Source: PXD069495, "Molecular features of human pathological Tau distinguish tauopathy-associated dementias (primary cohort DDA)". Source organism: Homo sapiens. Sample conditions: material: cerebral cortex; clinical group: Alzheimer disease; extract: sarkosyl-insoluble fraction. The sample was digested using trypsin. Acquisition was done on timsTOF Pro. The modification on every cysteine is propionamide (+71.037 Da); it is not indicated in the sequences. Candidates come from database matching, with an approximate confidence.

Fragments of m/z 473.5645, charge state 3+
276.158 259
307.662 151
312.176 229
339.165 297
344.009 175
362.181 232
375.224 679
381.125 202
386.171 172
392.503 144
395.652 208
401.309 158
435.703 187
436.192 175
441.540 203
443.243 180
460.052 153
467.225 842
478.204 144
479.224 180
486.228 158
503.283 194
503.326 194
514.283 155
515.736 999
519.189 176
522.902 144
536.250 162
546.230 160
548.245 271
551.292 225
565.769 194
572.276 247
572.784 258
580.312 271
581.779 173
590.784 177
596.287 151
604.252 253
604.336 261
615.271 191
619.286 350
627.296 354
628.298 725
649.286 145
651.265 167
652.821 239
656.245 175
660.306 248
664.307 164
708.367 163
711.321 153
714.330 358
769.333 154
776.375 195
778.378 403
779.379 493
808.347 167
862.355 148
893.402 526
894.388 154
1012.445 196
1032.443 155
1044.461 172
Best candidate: FQLHDCTQVEK
Estimated confidence: 0.99
Modifications: only the fixed ones
Chemical formula: C61H95N17O20S
Matched intensity: 28%
Backbone bonds with an ion: 7 of 10
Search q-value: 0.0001
Organism: Homo sapiens
Measured neutral mass: 1417.672 Da
Residues whose order the peaks leave open: F1-L3, E10-K11
Annotated peaks: 276.158 y2, 375.224 y3, 503.283 y4, 604.336 y5, 778.378 y6, 893.402 y7, 515.736 y8 2+, 1044.461 b8, 572.276 b9 2+, 1012.445 y8-H2O, 627.296 y10-H2O 2+, 519.189 DCTQ internal